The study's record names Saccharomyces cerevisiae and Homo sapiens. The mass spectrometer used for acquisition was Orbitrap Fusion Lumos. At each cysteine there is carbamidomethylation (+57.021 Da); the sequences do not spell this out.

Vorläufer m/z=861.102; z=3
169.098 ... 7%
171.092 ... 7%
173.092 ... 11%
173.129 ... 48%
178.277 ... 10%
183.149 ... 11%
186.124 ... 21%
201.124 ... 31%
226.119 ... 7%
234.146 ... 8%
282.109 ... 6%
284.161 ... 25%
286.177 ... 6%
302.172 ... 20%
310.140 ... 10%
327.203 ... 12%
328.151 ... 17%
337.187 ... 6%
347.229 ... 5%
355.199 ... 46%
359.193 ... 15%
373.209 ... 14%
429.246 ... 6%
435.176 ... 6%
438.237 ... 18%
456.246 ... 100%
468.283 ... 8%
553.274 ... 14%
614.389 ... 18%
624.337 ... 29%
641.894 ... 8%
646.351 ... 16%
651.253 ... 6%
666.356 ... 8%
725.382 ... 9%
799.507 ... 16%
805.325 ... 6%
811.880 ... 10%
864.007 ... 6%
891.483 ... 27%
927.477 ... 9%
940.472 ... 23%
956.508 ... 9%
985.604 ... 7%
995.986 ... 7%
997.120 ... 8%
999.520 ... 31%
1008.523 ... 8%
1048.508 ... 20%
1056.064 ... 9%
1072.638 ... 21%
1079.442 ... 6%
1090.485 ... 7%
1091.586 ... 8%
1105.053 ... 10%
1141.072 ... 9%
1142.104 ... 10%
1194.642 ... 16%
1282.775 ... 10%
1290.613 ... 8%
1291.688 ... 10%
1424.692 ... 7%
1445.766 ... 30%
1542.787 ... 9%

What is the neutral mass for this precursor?
Computed: 2580.284 Da. Method: (m/z − 1.00728) × 3.

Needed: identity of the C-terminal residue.
Lysine, i.e. K.

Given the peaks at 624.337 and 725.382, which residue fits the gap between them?
Gap of 101.045 observed, consistent with residue mass 101.048 for threonine (T).

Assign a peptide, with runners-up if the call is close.
SLTALSEPRT[Phospho]PGPPGLTTTPAPPDK
Assignment confidence: very high, 99%
Runners-up: none in contention

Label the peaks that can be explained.
456.246 is y4+, 173.129 is a2+, 355.199 is b4-H2O+, 201.124 is b2+, 999.520 is y20-H3PO4++, 1445.766 is y15+, 624.337 is y6+, 891.483 is y18-H3PO4++, 284.161 is b3-H2O+, 940.472 is y18++, 302.172 is b3+, 1048.508 is y20++, 438.237 is y4-H2O+, 646.351 is y13++, 1194.642 is y12+, 359.193 is y3+, 373.209 is b4+, 173.092 is int. TA, 1291.688 is y13+, 310.140 is int. PPD, 1105.053 is y21++, 1142.104 is y23-H3PO4++, 725.382 is y7+, 927.477 is y9+, 1056.064 is y21-H3PO4++, 1091.586 is y22-H3PO4++, 1290.613 is b12+, 468.283 is b5-H2O+, 995.986 is y19-H2O++, 169.098 is int. PA, 435.176 is int. PRT[Phospho], 286.177 is int. LTA